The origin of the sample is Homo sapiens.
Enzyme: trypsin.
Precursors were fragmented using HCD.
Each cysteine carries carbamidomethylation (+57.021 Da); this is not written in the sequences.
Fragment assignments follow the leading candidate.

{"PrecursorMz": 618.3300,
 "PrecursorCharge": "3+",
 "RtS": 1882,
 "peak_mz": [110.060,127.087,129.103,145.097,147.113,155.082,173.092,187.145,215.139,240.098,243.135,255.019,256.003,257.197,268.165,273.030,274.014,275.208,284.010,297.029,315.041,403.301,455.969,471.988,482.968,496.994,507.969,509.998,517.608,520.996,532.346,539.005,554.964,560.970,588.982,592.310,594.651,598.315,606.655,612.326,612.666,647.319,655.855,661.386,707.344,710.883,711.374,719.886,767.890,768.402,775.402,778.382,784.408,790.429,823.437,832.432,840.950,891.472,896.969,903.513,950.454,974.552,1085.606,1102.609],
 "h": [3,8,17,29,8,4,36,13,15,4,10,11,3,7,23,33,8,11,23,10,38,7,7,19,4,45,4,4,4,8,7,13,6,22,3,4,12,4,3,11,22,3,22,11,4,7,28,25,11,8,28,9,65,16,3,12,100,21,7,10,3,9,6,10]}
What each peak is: 129.10 y1-H2O, 145.10 a2, 147.11 y1, 155.08 b2-H2O, 173.09 b2, 187.15 int. TL-CO, 215.14 int. TL, 243.14 int. LE, 257.20 y2-H2O, 268.17 b3-H2O, 275.21 y2, 403.30 y3, 532.35 y4, 560.97 y14+++, 594.65 y15+++, 612.33 prec-H2O+++, 612.67 prec-H2O+++ isotope, 655.86 y11++, 661.39 y5, 710.88 y12-H2O++, 711.37 y12-NH3++, 719.89 y12++, 775.40 y13-H2O++, 784.41 y13++, 790.43 y6, 832.43 y14-NH3++, 840.95 y14++, 891.47 y15++, 903.51 y7, 974.55 y8, 1102.61 y9
Putative IDs:
#1 ATLEQAHQALEEEKKK 99%
Modifications: none | Chemical formula: C79H133N23O28 | Theoretical neutral mass: 1851.9690 Da | Precursor mass error: -0.5 ppm | Share of listed intensity explained: 66% | Protein: Guanylate cyclase soluble subunit alpha-1 (GUCY1A1, Q02108) | Location: 434-449 | Order taken from the database: A6-H7